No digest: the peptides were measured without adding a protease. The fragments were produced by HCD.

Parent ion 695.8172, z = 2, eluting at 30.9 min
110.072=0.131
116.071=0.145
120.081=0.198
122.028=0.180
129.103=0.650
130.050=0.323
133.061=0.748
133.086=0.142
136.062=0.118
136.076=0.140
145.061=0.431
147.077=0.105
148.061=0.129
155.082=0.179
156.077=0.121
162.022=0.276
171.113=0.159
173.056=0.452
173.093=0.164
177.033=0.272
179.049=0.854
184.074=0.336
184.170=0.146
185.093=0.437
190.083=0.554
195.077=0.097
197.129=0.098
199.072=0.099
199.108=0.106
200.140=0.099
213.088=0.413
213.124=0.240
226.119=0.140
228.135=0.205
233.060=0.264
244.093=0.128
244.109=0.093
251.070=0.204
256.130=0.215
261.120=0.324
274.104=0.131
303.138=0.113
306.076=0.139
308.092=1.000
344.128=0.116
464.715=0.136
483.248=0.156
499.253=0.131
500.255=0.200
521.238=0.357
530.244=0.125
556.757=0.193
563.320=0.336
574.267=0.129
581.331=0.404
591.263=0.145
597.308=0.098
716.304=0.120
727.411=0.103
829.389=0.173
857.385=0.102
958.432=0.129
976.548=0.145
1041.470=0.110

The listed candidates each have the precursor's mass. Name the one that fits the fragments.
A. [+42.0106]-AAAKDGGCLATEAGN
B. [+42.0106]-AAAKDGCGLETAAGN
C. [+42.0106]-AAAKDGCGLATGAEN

[+42.0106]-AAAKDGCGLETAAGN (B). Matched b and y ion counts: 8 for A, 10 for B and 6 for C.

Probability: 0.99
Fragment ions: 133.061 = y1, 173.056 = y2-NH3, 185.093 = b2, 190.083 = y2, 228.135 = a3, 244.093 = y3-NH3, 256.130 = b3, 261.120 = y3, 499.253 = b5, 521.238 = b11-H2O++, 530.244 = b11++, 556.757 = b12-H2O++, 716.304 = b8, 829.389 = b9, 958.432 = b10, 1041.470 = b11-H2O